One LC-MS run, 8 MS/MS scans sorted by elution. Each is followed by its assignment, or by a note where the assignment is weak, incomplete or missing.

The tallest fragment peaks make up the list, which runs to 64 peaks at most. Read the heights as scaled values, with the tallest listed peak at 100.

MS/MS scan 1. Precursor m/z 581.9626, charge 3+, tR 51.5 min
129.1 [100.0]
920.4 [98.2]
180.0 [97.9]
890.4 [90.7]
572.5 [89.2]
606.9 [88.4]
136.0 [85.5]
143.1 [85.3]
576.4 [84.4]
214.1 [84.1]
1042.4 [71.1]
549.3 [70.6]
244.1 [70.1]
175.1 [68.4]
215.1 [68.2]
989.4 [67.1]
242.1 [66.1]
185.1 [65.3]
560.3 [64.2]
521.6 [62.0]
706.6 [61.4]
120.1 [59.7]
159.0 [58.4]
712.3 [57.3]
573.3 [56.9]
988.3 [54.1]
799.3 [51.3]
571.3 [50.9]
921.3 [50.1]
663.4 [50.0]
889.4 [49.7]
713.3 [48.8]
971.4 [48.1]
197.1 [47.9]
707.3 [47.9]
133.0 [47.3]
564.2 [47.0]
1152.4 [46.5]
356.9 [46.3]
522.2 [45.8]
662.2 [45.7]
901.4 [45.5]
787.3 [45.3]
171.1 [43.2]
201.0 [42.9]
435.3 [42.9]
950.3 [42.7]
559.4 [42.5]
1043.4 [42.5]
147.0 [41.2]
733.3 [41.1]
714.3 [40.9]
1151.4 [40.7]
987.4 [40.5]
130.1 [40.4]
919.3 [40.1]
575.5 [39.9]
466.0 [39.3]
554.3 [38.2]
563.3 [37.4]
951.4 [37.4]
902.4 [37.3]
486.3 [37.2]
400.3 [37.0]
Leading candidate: VAC[+57.0215]SLAVAGDHLNPYR picked at isotope +1 (almost certain)
Protein match: Superoxide dismutase copper/zinc binding domain-containing protein (A0A913X8X9)
Explained peaks:
129.1 [100.0] (?)
920.4 [98.2] (?)
180.0 [97.9] (?)
890.4 [90.7] (?)
572.5 [89.2] (?)
606.9 [88.4] (y11++)
136.0 [85.5] (imm(Y))
143.1 [85.3] (a2)
576.4 [84.4] (?)
214.1 [84.1] (?)
1042.4 [71.1] (y9)
549.3 [70.6] (y4)
244.1 [70.1] (?)
175.1 [68.4] (y1)
215.1 [68.2] (?)
989.4 [67.1] (?)
242.1 [66.1] (?)
185.1 [65.3] (?)
560.3 [64.2] (?)
521.6 [62.0] (y9++)
706.6 [61.4] (?)
120.1 [59.7] (?)
159.0 [58.4] (?)
712.3 [57.3] (?)
573.3 [56.9] (?)
988.3 [54.1] (?)
799.3 [51.3] (y6)
571.3 [50.9] (y10++)
921.3 [50.1] (?)
663.4 [50.0] (y12++)
889.4 [49.7] (?)
713.3 [48.8] (?)
971.4 [48.1] (y8)
197.1 [47.9] (?)
707.3 [47.9] (?)
133.0 [47.3] (?)
564.2 [47.0] (?)
1152.4 [46.5] (?)
356.9 [46.3] (?)
522.2 [45.8] (?)
662.2 [45.7] (y5)
901.4 [45.5] (?)
787.3 [45.3] (y14++)
171.1 [43.2] (b2)
201.0 [42.9] (?)
435.3 [42.9] (y3)
950.3 [42.7] (?)
559.4 [42.5] (?)
1043.4 [42.5] (y9 isotope)
147.0 [41.2] (?)
733.3 [41.1] (?)
714.3 [40.9] (?)
1151.4 [40.7] (?)
987.4 [40.5] (?)
130.1 [40.4] (?)
919.3 [40.1] (?)
575.5 [39.9] (?)
466.0 [39.3] (?)
554.3 [38.2] (?)
563.3 [37.4] (?)
951.4 [37.4] (?)
902.4 [37.3] (?)
486.3 [37.2] (y8++)
400.3 [37.0] (?)

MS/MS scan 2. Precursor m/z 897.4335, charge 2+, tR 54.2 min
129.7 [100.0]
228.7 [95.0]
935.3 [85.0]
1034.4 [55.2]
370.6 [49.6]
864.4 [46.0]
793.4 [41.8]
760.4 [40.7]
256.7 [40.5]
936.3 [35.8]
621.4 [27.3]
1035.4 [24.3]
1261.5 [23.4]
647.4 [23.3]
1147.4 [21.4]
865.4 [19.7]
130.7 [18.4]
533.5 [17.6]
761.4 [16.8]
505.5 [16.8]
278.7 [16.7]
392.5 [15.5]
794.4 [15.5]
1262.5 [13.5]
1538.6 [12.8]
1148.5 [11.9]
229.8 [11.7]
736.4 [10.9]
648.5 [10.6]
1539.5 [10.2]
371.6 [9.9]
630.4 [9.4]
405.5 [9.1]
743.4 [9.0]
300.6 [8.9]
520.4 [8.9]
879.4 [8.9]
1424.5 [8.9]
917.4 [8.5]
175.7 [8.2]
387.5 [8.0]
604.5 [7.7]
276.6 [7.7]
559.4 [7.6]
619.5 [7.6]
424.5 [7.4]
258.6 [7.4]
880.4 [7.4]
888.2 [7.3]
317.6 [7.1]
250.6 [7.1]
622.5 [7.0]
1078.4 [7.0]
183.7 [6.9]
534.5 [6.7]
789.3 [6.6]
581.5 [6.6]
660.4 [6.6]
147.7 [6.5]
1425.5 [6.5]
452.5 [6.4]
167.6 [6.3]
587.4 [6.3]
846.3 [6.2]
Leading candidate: [+57.0215]-VVNYNLVAAGDTDEEK (more likely than not)
Explained peaks:
129.7 [100.0] (?)
228.7 [95.0] (?)
935.3 [85.0] (y9)
1034.4 [55.2] (y10)
370.6 [49.6] (b3)
864.4 [46.0] (y8)
793.4 [41.8] (y7)
760.4 [40.7] (b6)
256.7 [40.5] (?)
936.3 [35.8] (y9 isotope)
621.4 [27.3] (y5)
1035.4 [24.3] (y10 isotope)
1261.5 [23.4] (y12)
647.4 [23.3] (b5)
1147.4 [21.4] (y11)
865.4 [19.7] (y8 isotope)
130.7 [18.4] (?)
533.5 [17.6] (b4)
761.4 [16.8] (b6 isotope)
505.5 [16.8] (a4)
278.7 [16.7] (?)
392.5 [15.5] (?)
794.4 [15.5] (y7 isotope)
1262.5 [13.5] (y12 isotope)
1538.6 [12.8] (y14)
1148.5 [11.9] (y11 isotope)
229.8 [11.7] (?)
736.4 [10.9] (y6)
648.5 [10.6] (b5 isotope)
1539.5 [10.2] (y14 isotope)
371.6 [9.9] (b3 isotope)
630.4 [9.4] (b5-NH3)
405.5 [9.1] (y3)
743.4 [9.0] (b6-NH3)
300.6 [8.9] (?)
520.4 [8.9] (y4)
879.4 [8.9] (?)
1424.5 [8.9] (y13)
917.4 [8.5] (y9-H2O)
175.7 [8.2] (?)
387.5 [8.0] (?)
604.5 [7.7] (y5-NH3)
276.6 [7.7] (?)
559.4 [7.6] (?)
619.5 [7.6] (a5)
424.5 [7.4] (?)
258.6 [7.4] (?)
880.4 [7.4] (?)
888.2 [7.3] (?)
317.6 [7.1] (?)
250.6 [7.1] (?)
622.5 [7.0] (y5 isotope)
1078.4 [7.0] (?)
183.7 [6.9] (?)
534.5 [6.7] (b4 isotope)
789.3 [6.6] (?)
581.5 [6.6] (?)
660.4 [6.6] (?)
147.7 [6.5] (?)
1425.5 [6.5] (y13 isotope)
452.5 [6.4] (?)
167.6 [6.3] (?)
587.4 [6.3] (?)
846.3 [6.2] (y8-H2O)

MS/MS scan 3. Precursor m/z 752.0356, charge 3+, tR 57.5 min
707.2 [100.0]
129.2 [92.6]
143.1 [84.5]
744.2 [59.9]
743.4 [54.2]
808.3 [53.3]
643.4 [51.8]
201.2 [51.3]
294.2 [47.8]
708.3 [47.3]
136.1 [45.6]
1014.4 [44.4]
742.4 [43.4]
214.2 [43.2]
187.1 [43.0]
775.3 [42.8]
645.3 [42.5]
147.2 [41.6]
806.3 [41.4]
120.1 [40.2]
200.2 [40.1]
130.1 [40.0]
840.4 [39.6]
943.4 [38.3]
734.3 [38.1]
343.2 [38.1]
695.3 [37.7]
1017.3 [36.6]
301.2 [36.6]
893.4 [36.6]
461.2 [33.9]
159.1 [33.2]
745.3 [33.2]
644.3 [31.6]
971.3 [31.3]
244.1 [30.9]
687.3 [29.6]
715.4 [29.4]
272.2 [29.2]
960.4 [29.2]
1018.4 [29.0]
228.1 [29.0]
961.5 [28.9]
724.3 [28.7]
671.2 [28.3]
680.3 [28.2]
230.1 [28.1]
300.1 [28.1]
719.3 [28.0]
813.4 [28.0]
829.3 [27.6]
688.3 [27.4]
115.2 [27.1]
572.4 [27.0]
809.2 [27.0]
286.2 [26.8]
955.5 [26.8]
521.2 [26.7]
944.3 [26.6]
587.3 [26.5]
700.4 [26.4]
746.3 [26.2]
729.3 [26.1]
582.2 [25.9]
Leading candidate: AAAEVNKEFGLDNSVADNIM[+15.9949]K picked at isotope +2 (highly likely)
Protein match: fumarate hydratase (A0A913XL91)
Explained peaks:
707.2 [100.0] (y6)
129.2 [92.6] (y1-H2O)
143.1 [84.5] (b2)
744.2 [59.9] (?)
743.4 [54.2] (?)
808.3 [53.3] (?)
643.4 [51.8] (?)
201.2 [51.3] (?)
294.2 [47.8] (y2)
708.3 [47.3] (y6 isotope)
136.1 [45.6] (?)
1014.4 [44.4] (?)
742.4 [43.4] (?)
214.2 [43.2] (b3)
187.1 [43.0] (?)
775.3 [42.8] (?)
645.3 [42.5] (?)
147.2 [41.6] (y1)
806.3 [41.4] (y7)
120.1 [40.2] (imm(F))
200.2 [40.1] (?)
130.1 [40.0] (?)
840.4 [39.6] (?)
943.4 [38.3] (?)
734.3 [38.1] (?)
343.2 [38.1] (b4)
695.3 [37.7] (?)
1017.3 [36.6] (?)
301.2 [36.6] (?)
893.4 [36.6] (y8)
461.2 [33.9] (?)
159.1 [33.2] (?)
745.3 [33.2] (?)
644.3 [31.6] (?)
971.3 [31.3] (?)
244.1 [30.9] (?)
687.3 [29.6] (?)
715.4 [29.4] (?)
272.2 [29.2] (?)
960.4 [29.2] (b9)
1018.4 [29.0] (?)
228.1 [29.0] (?)
961.5 [28.9] (?)
724.3 [28.7] (b14++)
671.2 [28.3] (?)
680.3 [28.2] (b13++)
230.1 [28.1] (?)
300.1 [28.1] (?)
719.3 [28.0] (?)
813.4 [28.0] (b8)
829.3 [27.6] (?)
688.3 [27.4] (?)
115.2 [27.1] (a2)
572.4 [27.0] (?)
809.2 [27.0] (?)
286.2 [26.8] (?)
955.5 [26.8] (y17++)
521.2 [26.7] (y4)
944.3 [26.6] (?)
587.3 [26.5] (?)
700.4 [26.4] (?)
746.3 [26.2] (?)
729.3 [26.1] (?)
582.2 [25.9] (?)

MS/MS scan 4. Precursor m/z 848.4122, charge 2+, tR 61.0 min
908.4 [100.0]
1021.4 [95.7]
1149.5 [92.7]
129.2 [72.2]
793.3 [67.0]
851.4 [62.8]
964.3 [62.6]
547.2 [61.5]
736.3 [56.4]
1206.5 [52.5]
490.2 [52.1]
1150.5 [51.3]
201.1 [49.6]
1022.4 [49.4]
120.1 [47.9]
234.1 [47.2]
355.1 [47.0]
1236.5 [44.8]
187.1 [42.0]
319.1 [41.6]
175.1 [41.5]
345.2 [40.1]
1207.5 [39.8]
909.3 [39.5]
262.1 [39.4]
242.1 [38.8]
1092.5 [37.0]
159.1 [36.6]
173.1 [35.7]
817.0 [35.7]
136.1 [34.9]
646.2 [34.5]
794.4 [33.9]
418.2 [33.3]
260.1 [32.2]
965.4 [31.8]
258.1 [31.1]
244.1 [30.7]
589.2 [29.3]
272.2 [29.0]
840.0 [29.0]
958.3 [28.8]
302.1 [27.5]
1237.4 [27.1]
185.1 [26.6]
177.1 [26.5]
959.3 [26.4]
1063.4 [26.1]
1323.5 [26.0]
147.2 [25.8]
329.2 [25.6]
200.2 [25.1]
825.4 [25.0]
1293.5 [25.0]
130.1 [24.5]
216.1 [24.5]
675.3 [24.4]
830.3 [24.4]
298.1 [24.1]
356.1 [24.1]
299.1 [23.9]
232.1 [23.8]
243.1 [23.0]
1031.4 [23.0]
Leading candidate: LSDSSGQLD[+57.0215]FVEVSR (less likely); or [+57.0215]-LSDSSGQLDFVEVSR (less likely); or LSDSSGQLDFVE[+57.0215]VSR (less likely); or LSD[+57.0215]SSGQLDFVEVSR (less likely)
Explained peaks (first sequence):
908.4 [100.0] (y7)
1021.4 [95.7] (y8)
1149.5 [92.7] (y9)
129.2 [72.2] (?)
793.3 [67.0] (?)
851.4 [62.8] (?)
964.3 [62.6] (?)
547.2 [61.5] (b6)
736.3 [56.4] (y6)
1206.5 [52.5] (y10 or b11)
490.2 [52.1] (y4 or b5)
1150.5 [51.3] (y9 isotope)
201.1 [49.6] (b2)
1022.4 [49.4] (y8 isotope)
120.1 [47.9] (imm(F))
234.1 [47.2] (?)
355.1 [47.0] (?)
1236.5 [44.8] (?)
187.1 [42.0] (?)
319.1 [41.6] (?)
175.1 [41.5] (y1)
345.2 [40.1] (?)
1207.5 [39.8] (?)
909.3 [39.5] (y7 isotope)
262.1 [39.4] (y2)
242.1 [38.8] (?)
1092.5 [37.0] (?)
159.1 [36.6] (?)
173.1 [35.7] (a2)
817.0 [35.7] (?)
136.1 [34.9] (?)
646.2 [34.5] (?)
794.4 [33.9] (?)
418.2 [33.3] (?)
260.1 [32.2] (?)
965.4 [31.8] (?)
258.1 [31.1] (?)
244.1 [30.7] (?)
589.2 [29.3] (y5)
272.2 [29.0] (?)
840.0 [29.0] (?)
958.3 [28.8] (?)
302.1 [27.5] (?)
1237.4 [27.1] (?)
185.1 [26.6] (?)
177.1 [26.5] (?)
959.3 [26.4] (?)
1063.4 [26.1] (?)
1323.5 [26.0] (?)
147.2 [25.8] (?)
329.2 [25.6] (?)
200.2 [25.1] (?)
825.4 [25.0] (?)
1293.5 [25.0] (y11)
130.1 [24.5] (?)
216.1 [24.5] (?)
675.3 [24.4] (b7)
830.3 [24.4] (?)
298.1 [24.1] (b3-H2O)
356.1 [24.1] (?)
299.1 [23.9] (?)
232.1 [23.8] (?)
243.1 [23.0] (?)
1031.4 [23.0] (?)

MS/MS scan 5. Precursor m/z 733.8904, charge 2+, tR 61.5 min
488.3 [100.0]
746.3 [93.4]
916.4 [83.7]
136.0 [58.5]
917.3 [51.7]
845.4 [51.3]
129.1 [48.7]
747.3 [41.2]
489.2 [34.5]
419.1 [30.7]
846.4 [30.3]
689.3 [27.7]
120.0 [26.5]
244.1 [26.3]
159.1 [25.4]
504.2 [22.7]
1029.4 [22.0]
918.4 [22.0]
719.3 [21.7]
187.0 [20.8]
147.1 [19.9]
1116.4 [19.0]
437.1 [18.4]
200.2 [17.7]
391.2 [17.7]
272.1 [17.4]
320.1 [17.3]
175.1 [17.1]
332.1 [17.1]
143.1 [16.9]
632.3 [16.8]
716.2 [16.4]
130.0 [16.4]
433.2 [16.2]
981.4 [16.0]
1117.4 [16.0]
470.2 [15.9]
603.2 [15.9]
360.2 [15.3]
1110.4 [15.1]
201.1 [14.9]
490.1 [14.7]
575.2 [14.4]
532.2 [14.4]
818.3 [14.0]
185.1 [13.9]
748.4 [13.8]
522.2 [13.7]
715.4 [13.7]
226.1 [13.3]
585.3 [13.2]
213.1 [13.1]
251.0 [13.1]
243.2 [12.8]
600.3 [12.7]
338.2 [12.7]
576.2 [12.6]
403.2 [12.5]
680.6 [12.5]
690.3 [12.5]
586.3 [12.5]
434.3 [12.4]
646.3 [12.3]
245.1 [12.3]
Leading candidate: VSYSIAVGGGSPPFK picked at isotope +1 (almost certain)
Protein match: Uncharacterized protein (A0A913X7I8)
Explained peaks:
488.3 [100.0] (y4)
746.3 [93.4] (y8)
916.4 [83.7] (y10)
136.0 [58.5] (imm(Y))
917.3 [51.7] (y10 isotope)
845.4 [51.3] (y9)
129.1 [48.7] (y1-H2O)
747.3 [41.2] (y8 isotope)
489.2 [34.5] (y4 isotope)
419.1 [30.7] (b4-H2O)
846.4 [30.3] (y9 isotope)
689.3 [27.7] (y7)
120.0 [26.5] (imm(F))
244.1 [26.3] (?)
159.1 [25.4] (a2)
504.2 [22.7] (?)
1029.4 [22.0] (y11)
918.4 [22.0] (?)
719.3 [21.7] (?)
187.0 [20.8] (b2)
147.1 [19.9] (y1)
1116.4 [19.0] (y12)
437.1 [18.4] (b4)
200.2 [17.7] (?)
391.2 [17.7] (y3)
272.1 [17.4] (?)
320.1 [17.3] (?)
175.1 [17.1] (?)
332.1 [17.1] (b3-H2O)
143.1 [16.9] (?)
632.3 [16.8] (y6)
716.2 [16.4] (?)
130.0 [16.4] (?)
433.2 [16.2] (?)
981.4 [16.0] (?)
1117.4 [16.0] (y12 isotope)
470.2 [15.9] (y4-H2O)
603.2 [15.9] (b6-H2O)
360.2 [15.3] (?)
1110.4 [15.1] (?)
201.1 [14.9] (?)
490.1 [14.7] (?)
575.2 [14.4] (y5)
532.2 [14.4] (b5-H2O)
818.3 [14.0] (?)
185.1 [13.9] (?)
748.4 [13.8] (?)
522.2 [13.7] (a5)
715.4 [13.7] (?)
226.1 [13.3] (?)
585.3 [13.2] (?)
213.1 [13.1] (?)
251.0 [13.1] (?)
243.2 [12.8] (?)
600.3 [12.7] (?)
338.2 [12.7] (?)
576.2 [12.6] (?)
403.2 [12.5] (?)
680.6 [12.5] (?)
690.3 [12.5] (y7 isotope)
586.3 [12.5] (?)
434.3 [12.4] (?)
646.3 [12.3] (?)
245.1 [12.3] (?)

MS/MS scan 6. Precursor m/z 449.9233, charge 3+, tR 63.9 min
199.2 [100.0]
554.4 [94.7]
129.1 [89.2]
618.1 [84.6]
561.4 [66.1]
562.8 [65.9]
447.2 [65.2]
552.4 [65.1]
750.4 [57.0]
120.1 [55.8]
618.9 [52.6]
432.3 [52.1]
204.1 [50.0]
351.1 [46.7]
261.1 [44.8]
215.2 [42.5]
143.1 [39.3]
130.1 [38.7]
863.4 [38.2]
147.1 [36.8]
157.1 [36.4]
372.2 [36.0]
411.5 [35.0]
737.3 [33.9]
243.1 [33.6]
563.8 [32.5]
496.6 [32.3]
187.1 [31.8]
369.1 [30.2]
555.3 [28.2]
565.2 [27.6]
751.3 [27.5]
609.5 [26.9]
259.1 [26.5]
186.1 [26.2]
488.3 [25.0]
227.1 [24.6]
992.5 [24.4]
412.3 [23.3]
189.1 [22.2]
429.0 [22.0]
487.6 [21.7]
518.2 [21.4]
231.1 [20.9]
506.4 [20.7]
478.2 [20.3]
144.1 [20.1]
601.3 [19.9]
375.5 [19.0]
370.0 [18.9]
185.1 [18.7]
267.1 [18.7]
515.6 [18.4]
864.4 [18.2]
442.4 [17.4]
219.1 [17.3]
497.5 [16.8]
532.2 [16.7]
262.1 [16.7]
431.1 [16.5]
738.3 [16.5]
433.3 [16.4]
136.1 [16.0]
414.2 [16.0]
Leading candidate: LLEELGKD[+57.0215]VFK (about even); or LLEELGKDVFK[+57.0215] (less likely)
Explained peaks (first sequence):
199.2 [100.0] (a2)
554.4 [94.7] (?)
129.1 [89.2] (y1-H2O)
618.1 [84.6] (y10++)
561.4 [66.1] (y9++)
562.8 [65.9] (?)
447.2 [65.2] (?)
552.4 [65.1] (?)
750.4 [57.0] (y6)
120.1 [55.8] (imm(F))
618.9 [52.6] (?)
432.3 [52.1] (y7++)
204.1 [50.0] (?)
351.1 [46.7] (?)
261.1 [44.8] (?)
215.2 [42.5] (?)
143.1 [39.3] (?)
130.1 [38.7] (?)
863.4 [38.2] (y7)
147.1 [36.8] (y1)
157.1 [36.4] (?)
372.2 [36.0] (?)
411.5 [35.0] (?)
737.3 [33.9] (?)
243.1 [33.6] (?)
563.8 [32.5] (?)
496.6 [32.3] (y8++)
187.1 [31.8] (?)
369.1 [30.2] (?)
555.3 [28.2] (?)
565.2 [27.6] (y4)
751.3 [27.5] (y6 isotope)
609.5 [26.9] (?)
259.1 [26.5] (?)
186.1 [26.2] (?)
488.3 [25.0] (?)
227.1 [24.6] (b2)
992.5 [24.4] (y8)
412.3 [23.3] (?)
189.1 [22.2] (?)
429.0 [22.0] (?)
487.6 [21.7] (?)
518.2 [21.4] (?)
231.1 [20.9] (?)
506.4 [20.7] (?)
478.2 [20.3] (b8++)
144.1 [20.1] (?)
601.3 [19.9] (b10++)
375.5 [19.0] (?)
370.0 [18.9] (?)
185.1 [18.7] (?)
267.1 [18.7] (?)
515.6 [18.4] (?)
864.4 [18.2] (y7 isotope)
442.4 [17.4] (?)
219.1 [17.3] (?)
497.5 [16.8] (?)
532.2 [16.7] (?)
262.1 [16.7] (?)
431.1 [16.5] (?)
738.3 [16.5] (?)
433.3 [16.4] (?)
136.1 [16.0] (?)
414.2 [16.0] (?)

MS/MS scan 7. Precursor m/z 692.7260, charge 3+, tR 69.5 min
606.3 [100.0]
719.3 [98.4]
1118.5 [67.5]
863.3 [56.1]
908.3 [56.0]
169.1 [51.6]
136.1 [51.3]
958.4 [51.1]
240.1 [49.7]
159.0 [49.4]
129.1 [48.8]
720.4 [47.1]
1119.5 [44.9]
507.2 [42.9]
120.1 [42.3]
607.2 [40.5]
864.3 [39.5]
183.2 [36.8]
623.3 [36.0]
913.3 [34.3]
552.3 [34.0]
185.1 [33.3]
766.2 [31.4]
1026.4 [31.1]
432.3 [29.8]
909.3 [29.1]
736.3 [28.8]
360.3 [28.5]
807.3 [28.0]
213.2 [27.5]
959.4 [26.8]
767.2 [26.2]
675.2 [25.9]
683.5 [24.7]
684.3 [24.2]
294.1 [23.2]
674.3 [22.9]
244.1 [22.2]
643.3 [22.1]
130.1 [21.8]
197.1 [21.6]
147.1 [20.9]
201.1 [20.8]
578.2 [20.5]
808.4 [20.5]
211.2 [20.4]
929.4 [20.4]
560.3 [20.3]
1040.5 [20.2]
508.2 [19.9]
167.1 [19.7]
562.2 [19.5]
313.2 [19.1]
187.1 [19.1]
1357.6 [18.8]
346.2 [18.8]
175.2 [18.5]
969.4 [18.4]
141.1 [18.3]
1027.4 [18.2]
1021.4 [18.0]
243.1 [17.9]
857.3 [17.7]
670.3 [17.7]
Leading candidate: [+57.0215]-HAIQVIPAAPITALAYQNK (about even); or H[+57.0215]AIQVIPAAPITALAYQNK (less likely)
Explained peaks (first sequence):
606.3 [100.0] (b5)
719.3 [98.4] (b6)
1118.5 [67.5] (y10)
863.3 [56.1] (?)
908.3 [56.0] (y8)
169.1 [51.6] (?)
136.1 [51.3] (imm(Y))
958.4 [51.1] (b9)
240.1 [49.7] (?)
159.0 [49.4] (?)
129.1 [48.8] (y1-H2O)
720.4 [47.1] (b6 isotope)
1119.5 [44.9] (y10 isotope)
507.2 [42.9] (b4)
120.1 [42.3] (?)
607.2 [40.5] (b5 isotope)
864.3 [39.5] (?)
183.2 [36.8] (?)
623.3 [36.0] (y5)
913.3 [34.3] (?)
552.3 [34.0] (y4)
185.1 [33.3] (?)
766.2 [31.4] (?)
1026.4 [31.1] (?)
432.3 [29.8] (?)
909.3 [29.1] (y8 isotope)
736.3 [28.8] (y6)
360.3 [28.5] (b6++)
807.3 [28.0] (y7)
213.2 [27.5] (?)
959.4 [26.8] (b9 isotope)
767.2 [26.2] (?)
675.2 [25.9] (?)
683.5 [24.7] (?)
684.3 [24.2] (?)
294.1 [23.2] (?)
674.3 [22.9] (?)
244.1 [22.2] (y2-NH3)
643.3 [22.1] (?)
130.1 [21.8] (?)
197.1 [21.6] (?)
147.1 [20.9] (y1)
201.1 [20.8] (?)
578.2 [20.5] (a5)
808.4 [20.5] (?)
211.2 [20.4] (?)
929.4 [20.4] (?)
560.3 [20.3] (?)
1040.5 [20.2] (?)
508.2 [19.9] (?)
167.1 [19.7] (a1)
562.2 [19.5] (?)
313.2 [19.1] (?)
187.1 [19.1] (?)
1357.6 [18.8] (y13)
346.2 [18.8] (?)
175.2 [18.5] (?)
969.4 [18.4] (?)
141.1 [18.3] (?)
1027.4 [18.2] (?)
1021.4 [18.0] (y9)
243.1 [17.9] (y2-H2O)
857.3 [17.7] (?)
670.3 [17.7] (?)

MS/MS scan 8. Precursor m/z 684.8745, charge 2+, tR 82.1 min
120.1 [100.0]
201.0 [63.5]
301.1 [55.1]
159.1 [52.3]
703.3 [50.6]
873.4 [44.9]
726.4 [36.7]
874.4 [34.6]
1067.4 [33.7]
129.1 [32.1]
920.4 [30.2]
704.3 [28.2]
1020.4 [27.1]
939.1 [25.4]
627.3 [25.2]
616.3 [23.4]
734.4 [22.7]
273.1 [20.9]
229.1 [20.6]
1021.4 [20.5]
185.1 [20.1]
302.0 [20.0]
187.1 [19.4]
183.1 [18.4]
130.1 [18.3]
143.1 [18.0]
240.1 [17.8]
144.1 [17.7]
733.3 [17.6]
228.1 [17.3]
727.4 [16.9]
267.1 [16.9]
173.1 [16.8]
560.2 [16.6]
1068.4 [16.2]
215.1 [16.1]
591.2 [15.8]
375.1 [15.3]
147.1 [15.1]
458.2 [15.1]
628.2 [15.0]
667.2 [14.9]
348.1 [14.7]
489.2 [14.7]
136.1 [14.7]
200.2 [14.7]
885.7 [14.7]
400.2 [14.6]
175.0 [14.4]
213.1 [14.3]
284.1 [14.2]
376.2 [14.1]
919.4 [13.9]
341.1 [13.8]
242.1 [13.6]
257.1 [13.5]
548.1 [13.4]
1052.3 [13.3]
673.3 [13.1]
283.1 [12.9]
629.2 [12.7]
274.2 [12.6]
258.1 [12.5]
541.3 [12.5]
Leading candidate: EAFFFVQVVGPK picked at isotope +1 (almost certain)
Protein match: Calcineurin-like phosphoesterase domain-containing protein (A0A913XK07)
Explained peaks:
120.1 [100.0] (imm(F))
201.0 [63.5] (b2)
301.1 [55.1] (y3)
159.1 [52.3] (?)
703.3 [50.6] (?)
873.4 [44.9] (y8)
726.4 [36.7] (y7)
874.4 [34.6] (?)
1067.4 [33.7] (b9)
129.1 [32.1] (?)
920.4 [30.2] (?)
704.3 [28.2] (?)
1020.4 [27.1] (y9)
939.1 [25.4] (?)
627.3 [25.2] (y6)
616.3 [23.4] (?)
734.4 [22.7] (?)
273.1 [20.9] (?)
229.1 [20.6] (?)
1021.4 [20.5] (y9 isotope)
185.1 [20.1] (?)
302.0 [20.0] (?)
187.1 [19.4] (?)
183.1 [18.4] (?)
130.1 [18.3] (?)
143.1 [18.0] (?)
240.1 [17.8] (?)
144.1 [17.7] (?)
733.3 [17.6] (?)
228.1 [17.3] (?)
727.4 [16.9] (y7 isotope)
267.1 [16.9] (?)
173.1 [16.8] (?)
560.2 [16.6] (?)
1068.4 [16.2] (b9 isotope)
215.1 [16.1] (?)
591.2 [15.8] (?)
375.1 [15.3] (?)
147.1 [15.1] (y1)
458.2 [15.1] (?)
628.2 [15.0] (?)
667.2 [14.9] (?)
348.1 [14.7] (b3)
489.2 [14.7] (?)
136.1 [14.7] (?)
200.2 [14.7] (?)
885.7 [14.7] (?)
400.2 [14.6] (y4)
175.0 [14.4] (?)
213.1 [14.3] (?)
284.1 [14.2] (y3-NH3)
376.2 [14.1] (?)
919.4 [13.9] (?)
341.1 [13.8] (?)
242.1 [13.6] (?)
257.1 [13.5] (?)
548.1 [13.4] (?)
1052.3 [13.3] (?)
673.3 [13.1] (?)
283.1 [12.9] (y3-H2O)
629.2 [12.7] (?)
274.2 [12.6] (?)
258.1 [12.5] (?)
541.3 [12.5] (?)

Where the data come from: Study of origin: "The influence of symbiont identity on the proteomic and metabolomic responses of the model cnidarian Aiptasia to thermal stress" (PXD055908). Material from Exaiptasia diaphana was analysed. Conditions of this sample: material: host tissue fraction (symbionts removed). Cleavage enzyme: trypsin. How were the spectra acquired? On Orbitrap Fusion Lumos, using HCD. The fragment scans are low resolution (about ±0.5 m/z).